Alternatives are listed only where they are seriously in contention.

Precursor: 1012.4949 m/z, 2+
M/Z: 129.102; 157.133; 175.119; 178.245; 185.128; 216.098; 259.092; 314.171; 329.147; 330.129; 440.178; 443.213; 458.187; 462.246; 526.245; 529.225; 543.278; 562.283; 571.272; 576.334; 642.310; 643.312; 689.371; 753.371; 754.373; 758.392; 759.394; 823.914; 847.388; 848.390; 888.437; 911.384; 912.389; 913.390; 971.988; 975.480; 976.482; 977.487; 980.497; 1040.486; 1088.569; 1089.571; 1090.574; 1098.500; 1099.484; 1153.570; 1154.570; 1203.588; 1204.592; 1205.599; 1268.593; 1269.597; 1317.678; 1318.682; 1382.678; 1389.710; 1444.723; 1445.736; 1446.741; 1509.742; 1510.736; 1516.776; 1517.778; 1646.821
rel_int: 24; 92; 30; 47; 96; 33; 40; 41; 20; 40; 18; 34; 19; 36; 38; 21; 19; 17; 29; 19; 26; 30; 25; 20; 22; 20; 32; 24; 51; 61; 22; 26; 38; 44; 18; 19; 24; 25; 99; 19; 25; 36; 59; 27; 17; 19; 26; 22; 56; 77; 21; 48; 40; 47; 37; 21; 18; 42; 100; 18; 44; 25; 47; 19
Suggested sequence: AIEEAGAIDLKC[Carbamidomethyl]NIGFM[Oxidation]R 99%
Modified residues: carbamidomethylation on C12 and oxidation on M17 | Chemical formula: C86H142N24O28S2 | Precursor mass error: -5.6 ppm | Explained intensity: 48% | Bond coverage: 12 of 17 | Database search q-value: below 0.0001
Ions assigned:
157.133  a(2)+
175.119  y(1)+
185.128  b(2)+
314.171  b(3)+
329.147  int. EAGA
330.129  int. EEA
443.213  b(4)+
462.246  y(4)-CH4SO+
526.245  y(4)+
543.278  a(6)+
571.272  b(6)+
642.310  b(7)+
689.371  y(6)-CH4SO+
753.371  y(6)+
913.390  y(7)+
980.497  prec-CH4SO++
1090.574  y(9)-CH4SO+
1154.570  y(9)+
1269.597  y(10)+
1382.678  y(11)+
1446.741  y(13)-CH4SO+
1510.736  y(13)+
1517.778  y(14)-CH4SO+
1646.821  y(15)-CH4SO+

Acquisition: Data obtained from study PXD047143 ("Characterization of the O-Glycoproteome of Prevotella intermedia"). Material from Prevotella intermedia ATCC 25611 = DSM 20706 was analysed. Experimental condition: strain: ATCC 25611. Proteins were proteolysed with trypsin. For these measurements the instrument was Orbitrap Fusion Lumos.